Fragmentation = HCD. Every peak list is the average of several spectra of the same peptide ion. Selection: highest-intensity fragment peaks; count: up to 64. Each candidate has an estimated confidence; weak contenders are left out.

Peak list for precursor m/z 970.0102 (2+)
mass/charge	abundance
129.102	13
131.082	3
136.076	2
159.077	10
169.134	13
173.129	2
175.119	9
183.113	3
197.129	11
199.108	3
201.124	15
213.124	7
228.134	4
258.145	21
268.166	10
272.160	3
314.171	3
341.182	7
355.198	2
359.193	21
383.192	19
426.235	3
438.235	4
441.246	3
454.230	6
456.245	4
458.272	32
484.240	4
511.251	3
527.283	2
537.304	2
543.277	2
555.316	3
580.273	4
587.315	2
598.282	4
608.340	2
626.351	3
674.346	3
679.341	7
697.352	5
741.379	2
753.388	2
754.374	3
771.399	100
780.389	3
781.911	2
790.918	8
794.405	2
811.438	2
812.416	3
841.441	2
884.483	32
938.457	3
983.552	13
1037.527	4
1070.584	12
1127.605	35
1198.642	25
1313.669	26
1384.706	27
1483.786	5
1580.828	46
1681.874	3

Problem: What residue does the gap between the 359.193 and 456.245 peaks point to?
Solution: The interval measures 97.052 and matches proline (P), residue mass 97.053.

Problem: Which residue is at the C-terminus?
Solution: R = arginine.

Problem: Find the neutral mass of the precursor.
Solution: It is 1938.006 Da, since (m/z − 1.00728) × 2 gives that value.

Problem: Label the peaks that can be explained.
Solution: y1 at 175.12, y4 at 458.27, y5 at 587.32, y6 at 674.35, y7 at 771.40, y8 at 884.48, y9 at 983.55, y10 at 1070.58, y11 at 1127.61, y12 at 1198.64, y13 at 1313.67, y14 at 1384.71, y15 at 1483.79, y16 at 1580.83, y16(2+) at 790.92, y17 at 1681.87, y17(2+) at 841.44, b2 at 159.08, b3 at 258.15, b4 at 359.19, b5 at 456.25, b6 at 555.32, b7 at 626.35, b8 at 741.38, b9 at 812.42, y4-NH3 at 441.25, y7-H2O at 753.39, y7-NH3 at 754.37, y10-NH3(2+) at 527.28, y16-H2O(2+) at 781.91, b4-H2O at 341.18, b5-H2O at 438.24, b6-H2O at 537.30, b7-H2O at 608.34, b9-H2O at 794.41, b11-H2O at 938.46, b12-H2O at 1037.53, a2 at 131.08, int(PV-CO) at 169.13, int(VT-CO) at 173.13, int(VT-H2O) at 183.11, int(PV) at 197.13, int(TP) at 199.11, int(VT) at 201.12, int(PVA) at 268.17, int(AVT) at 272.16, int(PVAD) at 383.19, int(PVADA) at 454.23, int(PVADAG) at 511.25

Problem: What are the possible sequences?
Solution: SAVTPVADAGSVIPSEPSVR
Match confidence: 0.99
Runners-up: none

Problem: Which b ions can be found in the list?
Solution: b2, b3, b4, b5, b6, b7, b8 and b9.

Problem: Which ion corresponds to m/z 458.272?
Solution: m/z: 458.272 | Ion: y4 | Description: the last 4 residues (PSVR), charge 1+

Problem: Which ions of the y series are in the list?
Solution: y1, y4, y5, y6, y7, y8, y9, y10, y11, y12, y13, y14, y15, y16 and y17.